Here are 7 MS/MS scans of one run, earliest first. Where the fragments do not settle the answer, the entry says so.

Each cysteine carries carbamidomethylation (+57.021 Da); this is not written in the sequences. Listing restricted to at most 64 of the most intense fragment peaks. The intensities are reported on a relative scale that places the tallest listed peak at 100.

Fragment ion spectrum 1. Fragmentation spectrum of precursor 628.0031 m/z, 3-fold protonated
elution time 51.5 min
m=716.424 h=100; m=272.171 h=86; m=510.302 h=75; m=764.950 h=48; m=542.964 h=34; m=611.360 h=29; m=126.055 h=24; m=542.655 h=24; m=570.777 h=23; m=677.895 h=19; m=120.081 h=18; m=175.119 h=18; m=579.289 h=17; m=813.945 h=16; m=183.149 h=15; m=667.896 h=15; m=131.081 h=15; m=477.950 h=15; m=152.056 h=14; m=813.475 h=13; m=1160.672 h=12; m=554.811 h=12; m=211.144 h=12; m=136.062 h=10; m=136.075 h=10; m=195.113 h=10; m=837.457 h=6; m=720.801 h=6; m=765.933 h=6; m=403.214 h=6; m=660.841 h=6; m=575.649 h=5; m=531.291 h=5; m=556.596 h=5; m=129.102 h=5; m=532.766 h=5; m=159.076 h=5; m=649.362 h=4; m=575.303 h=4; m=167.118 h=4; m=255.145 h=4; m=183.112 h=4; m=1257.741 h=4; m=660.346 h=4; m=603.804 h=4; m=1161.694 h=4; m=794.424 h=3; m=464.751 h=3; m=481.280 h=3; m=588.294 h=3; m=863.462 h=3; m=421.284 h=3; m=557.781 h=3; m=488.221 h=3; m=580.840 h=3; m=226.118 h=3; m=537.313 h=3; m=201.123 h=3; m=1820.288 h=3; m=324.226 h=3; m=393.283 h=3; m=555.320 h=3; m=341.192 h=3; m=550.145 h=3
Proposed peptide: SAPPPLISTLGGRPVS(ph)PR [0.65]; SAPPPLIS(ph)TLGGRPVSPR [0.25]; SAPPPLIST(ph)LGGRPVSPR [0.10]
The fragments leave the site open.
Source protein: Autism susceptibility gene 2 protein (AUTS2, Q8WXX7) | Location: 1218-1235
Identified fragments, taking the likeliest candidate:
m=716.424 h=100 <y14-H3PO4^2>; m=272.171 h=86 <y2>; m=510.302 h=75 <n/a>; m=764.950 h=48 <y15-H3PO4^2>; m=542.964 h=34 <y15^3>; m=611.360 h=29 <y12-H3PO4^2>; m=126.055 h=24 <n/a>; m=542.655 h=24 <n/a>; m=570.777 h=23 <n/a>; m=677.895 h=19 <n/a>; m=120.081 h=18 <n/a>; m=175.119 h=18 <y1>; m=579.289 h=17 <n/a>; m=813.945 h=16 <y15^2>; m=183.149 h=15 <internal PL-CO>; m=667.896 h=15 <y13-H3PO4^2>; m=131.081 h=15 <a2>; m=477.950 h=15 <n/a>; m=152.056 h=14 <n/a>; m=813.475 h=13 <y16-H3PO4^2>; m=1160.672 h=12 <n/a>; m=554.811 h=12 <y11-H3PO4^2>; m=211.144 h=12 <internal PL>; m=136.062 h=10 <n/a>; m=136.075 h=10 <n/a>; m=195.113 h=10 <internal PP>; m=837.457 h=6 <n/a>; m=720.801 h=6 <n/a>; m=765.933 h=6 <n/a>; m=403.214 h=6 <n/a>; m=660.841 h=6 <n/a>; m=575.649 h=5 <n/a>; m=531.291 h=5 <n/a>; m=556.596 h=5 <n/a>; m=129.102 h=5 <n/a>; m=532.766 h=5 <n/a>; m=159.076 h=5 <b2>; m=649.362 h=4 <n/a>; m=575.303 h=4 <n/a>; m=167.118 h=4 <internal PP-CO>; m=255.145 h=4 <y2-NH3>; m=183.112 h=4 <internal IS-H2O>; m=1257.741 h=4 <n/a>; m=660.346 h=4 <y12^2>; m=603.804 h=4 <y11^2>; m=1161.694 h=4 <n/a>; m=794.424 h=3 <n/a>; m=464.751 h=3 <n/a>; m=481.280 h=3 <n/a>; m=588.294 h=3 <n/a>; m=863.462 h=3 <n/a>; m=421.284 h=3 <internal PPLI>; m=557.781 h=3 <n/a>; m=488.221 h=3 <n/a>; m=580.840 h=3 <n/a>; m=226.118 h=3 <n/a>; m=537.313 h=3 <y5-H3PO4>; m=201.123 h=3 <internal IS>; m=1820.288 h=3 <n/a>; m=324.226 h=3 <internal PLI>; m=393.283 h=3 <n/a>; m=555.320 h=3 <n/a>; m=341.192 h=3 <y3-H3PO4>; m=550.145 h=3 <n/a>

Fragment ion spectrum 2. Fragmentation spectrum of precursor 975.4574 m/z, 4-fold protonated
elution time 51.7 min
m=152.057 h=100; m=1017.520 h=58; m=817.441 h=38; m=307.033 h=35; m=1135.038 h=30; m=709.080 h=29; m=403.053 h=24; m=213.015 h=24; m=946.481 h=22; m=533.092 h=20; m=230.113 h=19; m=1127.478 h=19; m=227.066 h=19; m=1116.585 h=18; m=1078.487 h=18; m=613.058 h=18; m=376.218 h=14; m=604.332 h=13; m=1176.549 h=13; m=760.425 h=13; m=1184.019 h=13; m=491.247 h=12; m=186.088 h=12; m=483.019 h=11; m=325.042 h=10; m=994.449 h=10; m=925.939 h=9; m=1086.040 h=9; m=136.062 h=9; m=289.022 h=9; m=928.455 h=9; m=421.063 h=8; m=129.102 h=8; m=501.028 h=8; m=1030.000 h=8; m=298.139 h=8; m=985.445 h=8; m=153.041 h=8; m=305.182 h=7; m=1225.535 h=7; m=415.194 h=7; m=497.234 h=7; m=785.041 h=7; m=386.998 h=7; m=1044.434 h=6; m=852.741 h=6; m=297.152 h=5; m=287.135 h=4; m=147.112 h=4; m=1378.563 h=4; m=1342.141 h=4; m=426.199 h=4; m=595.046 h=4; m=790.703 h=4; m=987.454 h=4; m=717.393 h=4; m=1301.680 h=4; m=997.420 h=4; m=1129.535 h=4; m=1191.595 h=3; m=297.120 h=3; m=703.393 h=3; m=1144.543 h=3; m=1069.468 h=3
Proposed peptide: S(ph)LDGAAAVDSADRS(ph)PRPTSAPAITQGQVAEGGVLDASAK at M+2 [0.65]; S(ph)LDGAAAVDS(ph)ADRSPRPTSAPAITQGQVAEGGVLDASAK at M+2 [0.10]; SLDGAAAVDS(ph)ADRS(ph)PRPTSAPAITQGQVAEGGVLDASAK at M+2 [0.05]; S(ph)LDGAAAVDSADRSPRPTS(ph)APAITQGQVAEGGVLDASAK at M+2 [0.05]
The fragments leave the site open.
Source protein: Protein 4.1 (EPB41, P11171) | Location: 542-580
Identified fragments, taking the likeliest candidate:
m=152.057 h=100 <n/a>; m=1017.520 h=58 <y11>; m=817.441 h=38 <y9>; m=307.033 h=35 <n/a>; m=1135.038 h=30 <b23-H3PO4^2>; m=709.080 h=29 <n/a>; m=403.053 h=24 <n/a>; m=213.015 h=24 <n/a>; m=946.481 h=22 <y10>; m=533.092 h=20 <n/a>; m=230.113 h=19 <internal ASA>; m=1127.478 h=19 <b22^2>; m=227.066 h=19 <n/a>; m=1116.585 h=18 <y12>; m=1078.487 h=18 <b22-H3PO4^2>; m=613.058 h=18 <n/a>; m=376.218 h=14 <y4>; m=604.332 h=13 <y6>; m=1176.549 h=13 <n/a>; m=760.425 h=13 <y8>; m=1184.019 h=13 <b23^2>; m=491.247 h=12 <y5>; m=186.088 h=12 <n/a>; m=483.019 h=11 <n/a>; m=325.042 h=10 <n/a>; m=994.449 h=10 <b20-H3PO4^2>; m=925.939 h=9 <n/a>; m=1086.040 h=9 <n/a>; m=136.062 h=9 <n/a>; m=289.022 h=9 <n/a>; m=928.455 h=9 <n/a>; m=421.063 h=8 <n/a>; m=129.102 h=8 <y1-H2O>; m=501.028 h=8 <n/a>; m=1030.000 h=8 <n/a>; m=298.139 h=8 <b3-H3PO4>; m=985.445 h=8 <n/a>; m=153.041 h=8 <n/a>; m=305.182 h=7 <y3>; m=1225.535 h=7 <b24-H2O^2>; m=415.194 h=7 <internal TQGQ>; m=497.234 h=7 <b6-H3PO4>; m=785.041 h=7 <n/a>; m=386.998 h=7 <n/a>; m=1044.434 h=6 <n/a>; m=852.741 h=6 <n/a>; m=297.152 h=5 <n/a>; m=287.135 h=4 <internal TQG>; m=147.112 h=4 <y1>; m=1378.563 h=4 <b14-H3PO4>; m=1342.141 h=4 <n/a>; m=426.199 h=4 <b5-H3PO4>; m=595.046 h=4 <n/a>; m=790.703 h=4 <n/a>; m=987.454 h=4 <n/a>; m=717.393 h=4 <n/a>; m=1301.680 h=4 <y14>; m=997.420 h=4 <n/a>; m=1129.535 h=4 <n/a>; m=1191.595 h=3 <n/a>; m=297.120 h=3 <n/a>; m=703.393 h=3 <y7>; m=1144.543 h=3 <n/a>; m=1069.468 h=3 <n/a>

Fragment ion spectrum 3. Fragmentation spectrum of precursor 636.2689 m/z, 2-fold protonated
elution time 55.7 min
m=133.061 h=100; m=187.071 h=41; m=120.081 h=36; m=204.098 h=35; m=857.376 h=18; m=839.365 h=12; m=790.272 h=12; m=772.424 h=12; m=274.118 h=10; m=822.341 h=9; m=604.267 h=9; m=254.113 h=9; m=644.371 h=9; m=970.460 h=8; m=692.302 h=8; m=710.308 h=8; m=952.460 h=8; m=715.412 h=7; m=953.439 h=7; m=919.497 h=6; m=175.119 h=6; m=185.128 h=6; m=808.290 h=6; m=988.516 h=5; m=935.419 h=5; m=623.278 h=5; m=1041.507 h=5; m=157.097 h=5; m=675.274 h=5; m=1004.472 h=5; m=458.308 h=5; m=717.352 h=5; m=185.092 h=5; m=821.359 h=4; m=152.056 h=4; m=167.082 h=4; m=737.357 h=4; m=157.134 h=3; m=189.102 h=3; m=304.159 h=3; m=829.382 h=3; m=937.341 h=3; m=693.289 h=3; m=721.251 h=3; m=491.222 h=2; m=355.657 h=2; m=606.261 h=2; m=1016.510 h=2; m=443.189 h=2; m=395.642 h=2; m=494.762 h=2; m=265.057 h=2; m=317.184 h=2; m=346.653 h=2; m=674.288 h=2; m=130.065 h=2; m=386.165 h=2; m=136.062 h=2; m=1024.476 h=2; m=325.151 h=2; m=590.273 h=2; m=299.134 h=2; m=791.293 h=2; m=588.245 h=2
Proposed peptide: S(ph)PTGPSNSFLAN [0.70]; SPTGPS(ph)NSFLAN [0.20]; SPT(ph)GPSNSFLAN [0.10]
The fragments leave the site open.
Source protein: Splicing factor 45 (RBM17, Q96I25) | Location: 222-233
Identified fragments, taking the likeliest candidate:
m=133.061 h=100 <y1>; m=187.071 h=41 <y2-NH3>; m=120.081 h=36 <imm F>; m=204.098 h=35 <y2>; m=857.376 h=18 <b9-H3PO4>; m=839.365 h=12 <n/a>; m=790.272 h=12 <b8-H2O>; m=772.424 h=12 <n/a>; m=274.118 h=10 <n/a>; m=822.341 h=9 <n/a>; m=604.267 h=9 <n/a>; m=254.113 h=9 <n/a>; m=644.371 h=9 <n/a>; m=970.460 h=8 <b10-H3PO4>; m=692.302 h=8 <n/a>; m=710.308 h=8 <b8-H3PO4>; m=952.460 h=8 <n/a>; m=715.412 h=7 <n/a>; m=953.439 h=7 <n/a>; m=919.497 h=6 <n/a>; m=175.119 h=6 <n/a>; m=185.128 h=6 <internal LA>; m=808.290 h=6 <b8>; m=988.516 h=5 <n/a>; m=935.419 h=5 <n/a>; m=623.278 h=5 <b7-H3PO4>; m=1041.507 h=5 <b11-H3PO4>; m=157.097 h=5 <internal PS-CO>; m=675.274 h=5 <n/a>; m=1004.472 h=5 <n/a>; m=458.308 h=5 <n/a>; m=717.352 h=5 <n/a>; m=185.092 h=5 <internal PS>; m=821.359 h=4 <n/a>; m=152.056 h=4 <n/a>; m=167.082 h=4 <b2-H3PO4>; m=737.357 h=4 <n/a>; m=157.134 h=3 <internal LA-CO>; m=189.102 h=3 <n/a>; m=304.159 h=3 <n/a>; m=829.382 h=3 <n/a>; m=937.341 h=3 <b9-H2O>; m=693.289 h=3 <n/a>; m=721.251 h=3 <b7>; m=491.222 h=2 <n/a>; m=355.657 h=2 <n/a>; m=606.261 h=2 <n/a>; m=1016.510 h=2 <n/a>; m=443.189 h=2 <n/a>; m=395.642 h=2 <n/a>; m=494.762 h=2 <n/a>; m=265.057 h=2 <b2>; m=317.184 h=2 <y3>; m=346.653 h=2 <n/a>; m=674.288 h=2 <n/a>; m=130.065 h=2 <n/a>; m=386.165 h=2 <internal PSNS>; m=136.062 h=2 <n/a>; m=1024.476 h=2 <n/a>; m=325.151 h=2 <b4-H3PO4>; m=590.273 h=2 <n/a>; m=299.134 h=2 <internal PSN>; m=791.293 h=2 <n/a>; m=588.245 h=2 <n/a>

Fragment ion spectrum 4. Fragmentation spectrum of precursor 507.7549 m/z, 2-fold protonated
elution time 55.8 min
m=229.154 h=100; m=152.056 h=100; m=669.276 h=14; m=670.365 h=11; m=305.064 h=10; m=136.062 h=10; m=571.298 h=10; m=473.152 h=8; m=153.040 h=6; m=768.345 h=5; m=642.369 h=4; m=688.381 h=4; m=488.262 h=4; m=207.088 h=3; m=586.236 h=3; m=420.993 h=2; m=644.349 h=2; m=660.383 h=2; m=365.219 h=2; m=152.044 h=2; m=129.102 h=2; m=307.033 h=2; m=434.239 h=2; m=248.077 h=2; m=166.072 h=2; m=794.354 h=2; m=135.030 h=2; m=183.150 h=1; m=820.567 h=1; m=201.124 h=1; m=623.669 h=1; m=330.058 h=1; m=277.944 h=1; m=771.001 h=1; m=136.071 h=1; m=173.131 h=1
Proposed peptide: HS(ph)PALTVPL [0.99]
Monoisotopic mass: 1013.4947 Da | Explained intensity: 47% | Source protein: Protein CBFA2T2 (CBFA2T2, O43439) | Location: 269-277
Identified fragments:
m=229.154 h=100 <y2>; m=152.056 h=100 <n/a>; m=669.276 h=14 <b6-H2O>; m=670.365 h=11 <n/a>; m=305.064 h=10 <b2>; m=136.062 h=10 <n/a>; m=571.298 h=10 <n/a>; m=473.152 h=8 <b4>; m=153.040 h=6 <n/a>; m=768.345 h=5 <b7-H2O>; m=642.369 h=4 <n/a>; m=688.381 h=4 <b7-H3PO4>; m=488.262 h=4 <b5-H3PO4>; m=207.088 h=3 <b2-H3PO4>; m=586.236 h=3 <b5>; m=420.993 h=2 <n/a>; m=644.349 h=2 <n/a>; m=660.383 h=2 <n/a>; m=365.219 h=2 <n/a>; m=152.044 h=2 <n/a>; m=129.102 h=2 <n/a>; m=307.033 h=2 <n/a>; m=434.239 h=2 <n/a>; m=248.077 h=2 <n/a>; m=166.072 h=2 <n/a>; m=794.354 h=2 <n/a>; m=135.030 h=2 <n/a>; m=183.150 h=1 <n/a>; m=820.567 h=1 <n/a>; m=201.124 h=1 <internal TV>; m=623.669 h=1 <n/a>; m=330.058 h=1 <n/a>; m=277.944 h=1 <n/a>; m=771.001 h=1 <n/a>; m=136.071 h=1 <n/a>; m=173.131 h=1 <n/a>

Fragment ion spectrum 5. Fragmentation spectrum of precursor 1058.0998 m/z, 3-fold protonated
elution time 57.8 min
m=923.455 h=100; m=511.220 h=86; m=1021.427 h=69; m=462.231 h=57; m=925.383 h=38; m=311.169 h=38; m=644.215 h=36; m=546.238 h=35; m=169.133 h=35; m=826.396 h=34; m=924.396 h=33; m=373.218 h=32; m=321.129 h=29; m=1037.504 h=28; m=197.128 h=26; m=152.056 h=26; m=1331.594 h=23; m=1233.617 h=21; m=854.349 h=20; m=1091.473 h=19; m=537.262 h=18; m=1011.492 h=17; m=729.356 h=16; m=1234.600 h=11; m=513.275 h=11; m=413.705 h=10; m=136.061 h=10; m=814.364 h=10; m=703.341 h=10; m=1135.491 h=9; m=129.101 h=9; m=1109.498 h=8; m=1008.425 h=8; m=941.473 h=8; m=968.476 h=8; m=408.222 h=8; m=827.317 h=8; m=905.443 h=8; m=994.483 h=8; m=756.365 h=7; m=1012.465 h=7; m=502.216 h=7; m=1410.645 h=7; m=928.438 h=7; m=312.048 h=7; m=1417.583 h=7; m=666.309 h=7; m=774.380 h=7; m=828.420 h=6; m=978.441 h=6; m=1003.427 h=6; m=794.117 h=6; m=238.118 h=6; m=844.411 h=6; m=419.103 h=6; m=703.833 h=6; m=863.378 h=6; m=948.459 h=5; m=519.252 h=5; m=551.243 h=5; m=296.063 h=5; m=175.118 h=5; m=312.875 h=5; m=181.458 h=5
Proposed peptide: HGGS(ph)PQPLATT(ph)PLS(ph)QEPVNPPSEAS(ph)PTR [0.75]; HGGS(ph)PQPLAT(ph)TPLS(ph)QEPVNPPSEAS(ph)PTR [0.15]; HGGS(ph)PQPLAT(ph)T(ph)PLSQEPVNPPSEAS(ph)PTR [0.05]
The fragments leave the site open.
Source protein: Serine/arginine repetitive matrix protein 2 (SRRM2, Q9UQ35) | Location: 374-401
Identified fragments, taking the likeliest candidate:
m=923.455 h=100 <y9-H3PO4>; m=511.220 h=86 <y9^2>; m=1021.427 h=69 <y9>; m=462.231 h=57 <y9-H3PO4^2>; m=925.383 h=38 <b9>; m=311.169 h=38 <internal PVN>; m=644.215 h=36 <b6>; m=546.238 h=35 <b6-H3PO4>; m=169.133 h=35 <internal PV-CO>; m=826.396 h=34 <y8-H3PO4>; m=924.396 h=33 <n/a>; m=373.218 h=32 <y3>; m=321.129 h=29 <b4-H3PO4>; m=1037.504 h=28 <y10-H3PO4>; m=197.128 h=26 <internal PV>; m=152.056 h=26 <n/a>; m=1331.594 h=23 <y12>; m=1233.617 h=21 <y12-H3PO4>; m=854.349 h=20 <b8>; m=1091.473 h=19 <n/a>; m=537.262 h=18 <n/a>; m=1011.492 h=17 <n/a>; m=729.356 h=16 <y7-H3PO4>; m=1234.600 h=11 <n/a>; m=513.275 h=11 <y5-H3PO4>; m=413.705 h=10 <y8-H3PO4^2>; m=136.061 h=10 <n/a>; m=814.364 h=10 <n/a>; m=703.341 h=10 <n/a>; m=1135.491 h=9 <n/a>; m=129.101 h=9 <n/a>; m=1109.498 h=8 <n/a>; m=1008.425 h=8 <b10-H2O>; m=941.473 h=8 <n/a>; m=968.476 h=8 <n/a>; m=408.222 h=8 <internal PVNP>; m=827.317 h=8 <y7>; m=905.443 h=8 <n/a>; m=994.483 h=8 <n/a>; m=756.365 h=7 <b8-H3PO4>; m=1012.465 h=7 <n/a>; m=502.216 h=7 <y9-H2O^2>; m=1410.645 h=7 <n/a>; m=928.438 h=7 <n/a>; m=312.048 h=7 <n/a>; m=1417.583 h=7 <b13>; m=666.309 h=7 <y12^2>; m=774.380 h=7 <n/a>; m=828.420 h=6 <n/a>; m=978.441 h=6 <n/a>; m=1003.427 h=6 <y9-H2O>; m=794.117 h=6 <n/a>; m=238.118 h=6 <n/a>; m=844.411 h=6 <n/a>; m=419.103 h=6 <b4>; m=703.833 h=6 <n/a>; m=863.378 h=6 <n/a>; m=948.459 h=5 <n/a>; m=519.252 h=5 <y10-H3PO4^2>; m=551.243 h=5 <n/a>; m=296.063 h=5 <internal S(ph)Q>; m=175.118 h=5 <y1>; m=312.875 h=5 <n/a>; m=181.458 h=5 <n/a>

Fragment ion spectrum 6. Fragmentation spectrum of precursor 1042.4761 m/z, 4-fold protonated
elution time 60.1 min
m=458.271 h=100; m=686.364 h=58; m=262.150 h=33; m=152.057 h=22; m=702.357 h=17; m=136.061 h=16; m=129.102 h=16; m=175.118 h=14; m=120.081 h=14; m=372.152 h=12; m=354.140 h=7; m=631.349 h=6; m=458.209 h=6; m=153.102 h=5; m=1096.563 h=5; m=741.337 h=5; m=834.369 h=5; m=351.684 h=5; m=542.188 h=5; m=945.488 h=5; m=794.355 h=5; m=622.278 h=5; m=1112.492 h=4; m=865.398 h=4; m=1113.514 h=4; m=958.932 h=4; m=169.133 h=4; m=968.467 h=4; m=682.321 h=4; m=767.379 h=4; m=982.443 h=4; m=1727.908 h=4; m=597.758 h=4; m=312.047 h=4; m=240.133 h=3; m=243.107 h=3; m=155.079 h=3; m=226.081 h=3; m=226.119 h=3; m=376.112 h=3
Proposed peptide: QNEPGLQTEDVQKPPLQMDNS(ph)VFLDDDSNQPM(ox)PVSR at M+2 [0.25]; QNEPGLQTEDVQKPPLQM(ox)DNS(ph)VFLDDDSNQPMPVSR at M+2 [0.15]; QNEPGLQTEDVQKPPLQMDNSVFLDDDS(ph)NQPM(ox)PVSR at M+2 [0.10]
The fragments leave the site open.
Identified fragments, taking the likeliest candidate:
m=458.271 h=100 <y4>; m=686.364 h=58 <n/a>; m=262.150 h=33 <y2>; m=152.057 h=22 <n/a>; m=702.357 h=17 <y6>; m=136.061 h=16 <n/a>; m=129.102 h=16 <n/a>; m=175.118 h=14 <y1>; m=120.081 h=14 <imm F>; m=372.152 h=12 <b3>; m=354.140 h=7 <b3-H2O>; m=631.349 h=6 <n/a>; m=458.209 h=6 <n/a>; m=153.102 h=5 <n/a>; m=1096.563 h=5 <n/a>; m=741.337 h=5 <n/a>; m=834.369 h=5 <n/a>; m=351.684 h=5 <y6^2>; m=542.188 h=5 <n/a>; m=945.488 h=5 <n/a>; m=794.355 h=5 <n/a>; m=622.278 h=5 <b6-NH3>; m=1112.492 h=4 <b10>; m=865.398 h=4 <n/a>; m=1113.514 h=4 <n/a>; m=958.932 h=4 <n/a>; m=169.133 h=4 <n/a>; m=968.467 h=4 <n/a>; m=682.321 h=4 <internal PPLQMD>; m=767.379 h=4 <b7>; m=982.443 h=4 <n/a>; m=1727.908 h=4 <n/a>; m=597.758 h=4 <n/a>; m=312.047 h=4 <n/a>; m=240.133 h=3 <n/a>; m=243.107 h=3 <b2>; m=155.079 h=3 <n/a>; m=226.081 h=3 <b2-NH3>; m=226.119 h=3 <internal QP>; m=376.112 h=3 <n/a>

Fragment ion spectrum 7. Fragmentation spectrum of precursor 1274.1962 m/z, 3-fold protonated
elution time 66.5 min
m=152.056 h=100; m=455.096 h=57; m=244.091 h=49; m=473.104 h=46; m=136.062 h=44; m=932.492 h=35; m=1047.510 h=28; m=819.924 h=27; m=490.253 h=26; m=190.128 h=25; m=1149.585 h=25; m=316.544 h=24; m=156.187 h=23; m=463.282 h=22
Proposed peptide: DQEDGALFGS(ph)DTEGDPEKAEDDEEIDLESIDIDK at M+1 [0.40]; DQEDGALFGSDT(ph)EGDPEKAEDDEEIDLESIDIDK at M+1 [0.20]
The fragments leave the site open.
Identified fragments, taking the likeliest candidate:
m=152.056 h=100 <n/a>; m=455.096 h=57 <n/a>; m=244.091 h=49 <b2>; m=473.104 h=46 <n/a>; m=136.062 h=44 <n/a>; m=932.492 h=35 <y8>; m=1047.510 h=28 <y9>; m=819.924 h=27 <n/a>; m=490.253 h=26 <y4>; m=190.128 h=25 <n/a>; m=1149.585 h=25 <n/a>; m=316.544 h=24 <n/a>; m=156.187 h=23 <n/a>; m=463.282 h=22 <n/a>

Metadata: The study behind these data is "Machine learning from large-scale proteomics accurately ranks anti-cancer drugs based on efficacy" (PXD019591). The biological source of the sample is Homo sapiens. Recorded for this sample: material: cancer cell line. Proteins were subjected to digestion with trypsin. The mass spectrometer used was Q Exactive Plus, with HCD as the fragmentation method.